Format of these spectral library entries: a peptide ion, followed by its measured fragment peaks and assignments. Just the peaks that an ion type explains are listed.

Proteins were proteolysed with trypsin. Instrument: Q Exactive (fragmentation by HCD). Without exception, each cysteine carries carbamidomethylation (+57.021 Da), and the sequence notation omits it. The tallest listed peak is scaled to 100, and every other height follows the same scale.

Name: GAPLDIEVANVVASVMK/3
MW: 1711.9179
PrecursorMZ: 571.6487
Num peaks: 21
129.066 10 b2
129.102 27 y1-H2O
130.086 18 y1-NH3
147.113 26 y1
240.134 42 int VAS-H2O
258.144 21 int VAS
278.153 41 y2
285.155 12 int VAN
326.171 90 int PLD
339.202 24 b4
357.214 10 int VVAS
358.160 10 int DIE
377.221 15 y3
439.255 18 int PLDI
464.254 24 y4
535.291 86 y5
568.297 51 int PLDIE
634.359 100 y6
667.365 35 int PLDIEV
733.427 18 y7
847.472 22 y8
Est. probability: 99%

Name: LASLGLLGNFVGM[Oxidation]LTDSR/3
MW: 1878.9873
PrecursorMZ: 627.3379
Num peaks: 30
143.118 9 int LG-CO
157.133 27 a2
159.076 11 int AS
171.113 10 int LG
172.071 9 int GN
173.128 16 int SL-CO
175.119 21 y1
185.128 27 b2
201.123 14 int SL
254.149 21 b3-H2O
258.144 15 int SLG
262.151 100 y2
272.160 19 b3
284.197 8 int LGL
285.156 11 int LGN
319.140 13 int GNF
371.229 9 int SLGL
377.178 14 y3
424.255 12 b5-H2O
432.224 8 int LGNF
478.225 33 y4
537.341 15 b6-H2O
591.309 33 y5
674.347 9 y6-CH4SO
731.367 92 y7-CH4SO
738.347 15 y6
795.364 62 y7
830.436 21 y8-CH4SO
839.498 10 b9
894.437 22 y8
Est. probability: 99%